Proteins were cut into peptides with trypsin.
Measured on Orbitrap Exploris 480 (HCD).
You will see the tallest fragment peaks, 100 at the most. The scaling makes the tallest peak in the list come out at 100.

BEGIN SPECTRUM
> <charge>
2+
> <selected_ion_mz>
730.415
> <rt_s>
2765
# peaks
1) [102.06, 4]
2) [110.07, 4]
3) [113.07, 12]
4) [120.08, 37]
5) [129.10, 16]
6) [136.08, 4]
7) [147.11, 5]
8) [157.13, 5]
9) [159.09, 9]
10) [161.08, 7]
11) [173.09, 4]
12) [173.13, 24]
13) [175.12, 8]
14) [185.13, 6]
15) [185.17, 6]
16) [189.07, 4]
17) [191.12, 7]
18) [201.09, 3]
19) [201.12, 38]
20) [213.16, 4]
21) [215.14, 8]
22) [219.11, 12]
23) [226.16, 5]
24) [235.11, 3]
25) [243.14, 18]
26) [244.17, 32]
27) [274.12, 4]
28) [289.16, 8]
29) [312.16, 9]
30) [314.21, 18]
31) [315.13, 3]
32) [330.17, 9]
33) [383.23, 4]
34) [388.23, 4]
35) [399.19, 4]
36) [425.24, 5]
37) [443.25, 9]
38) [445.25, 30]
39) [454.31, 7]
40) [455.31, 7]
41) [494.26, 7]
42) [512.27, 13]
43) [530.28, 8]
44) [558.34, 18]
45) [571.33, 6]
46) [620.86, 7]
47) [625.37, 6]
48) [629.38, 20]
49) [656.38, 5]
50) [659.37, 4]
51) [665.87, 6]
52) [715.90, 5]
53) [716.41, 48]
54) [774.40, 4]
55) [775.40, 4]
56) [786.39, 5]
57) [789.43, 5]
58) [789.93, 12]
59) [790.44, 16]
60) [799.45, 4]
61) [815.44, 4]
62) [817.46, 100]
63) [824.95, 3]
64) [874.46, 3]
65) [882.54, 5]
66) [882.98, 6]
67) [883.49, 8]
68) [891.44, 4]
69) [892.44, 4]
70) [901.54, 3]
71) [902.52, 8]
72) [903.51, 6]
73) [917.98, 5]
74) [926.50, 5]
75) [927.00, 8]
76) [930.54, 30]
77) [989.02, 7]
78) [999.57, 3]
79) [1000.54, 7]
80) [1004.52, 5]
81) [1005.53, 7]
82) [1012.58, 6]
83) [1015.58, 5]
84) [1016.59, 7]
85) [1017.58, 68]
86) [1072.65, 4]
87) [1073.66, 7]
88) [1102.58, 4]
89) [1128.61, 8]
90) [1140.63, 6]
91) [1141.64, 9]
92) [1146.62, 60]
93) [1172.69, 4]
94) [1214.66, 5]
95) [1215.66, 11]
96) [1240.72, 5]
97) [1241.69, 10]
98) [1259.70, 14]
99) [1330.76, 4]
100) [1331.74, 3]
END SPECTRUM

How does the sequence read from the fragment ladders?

Precursor m/z 730.415, charge 2+, neutral mass 1458.815 Da.

Start at 19.018 (water plus a proton) and follow the y series from the C-terminus:
y1 175.12: +156.10 = R
y2 289.16: +114.04 = N
y3 388.23: +99.07 = V
y4 445.25: +57.02 = G
y5 558.34: +113.09 = L/I
y6 629.38: +71.04 = A
y7 716.41: +87.03 = S
y8 817.46: +101.05 = T
y9 930.54: +113.08 = L/I
y10 1017.58: +87.04 = S
y11 1146.62: +129.04 = E
y12 1259.70: +113.08 = L/I
Remaining mass between the last y ion and MH+: 200.12 = a gap consistent with L/I + S, or T + V

b ladder from the N-terminus, baseline proton = 1.007:
b2 201.12: +200.11 = a gap consistent with L/I + S, or T + V
b3 314.21: +113.09 = L/I
b4 443.25: +129.04 = E
b5 530.28: +87.03 = S

These singly charged ions give only part of the sequence: [200.11]LESLTSALGVNR. Leu and Ile weigh the same, so both are written L.

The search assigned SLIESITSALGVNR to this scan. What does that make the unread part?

200.11: SL, 200.116 by calculation
The peptide's calculated mass is 1458.804 Da.

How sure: near certain
Ion assignments: immonium E at 102.06 | internal-AL-CO at 157.13 | a_2 at 173.13 | y_1 at 175.12 | internal-AL at 185.13 | b_2 at 201.12 | internal-IT at 215.14 | internal-IE at 243.14 | y_2 at 289.16 | internal-IES-H2O at 312.16 | b_3 at 314.21 | internal-IES at 330.17 | y_3 at 388.23 | b_4-H2O at 425.24 | b_4 at 443.25 | y_4 at 445.25 | b_5-H2O at 512.27 | b_5 at 530.28 | y_5 at 558.34 | y_6 at 629.38 | y_7 at 716.41 | y_8-H2O at 799.45 | y_8 at 817.46 | y_9 at 930.54 | y_10-H2O at 999.57 | y_10-NH3 at 1000.54 | y_10 at 1017.58 | y_11-H2O at 1128.61 | y_11 at 1146.62 | y_12-H2O at 1241.69 | y_12 at 1259.70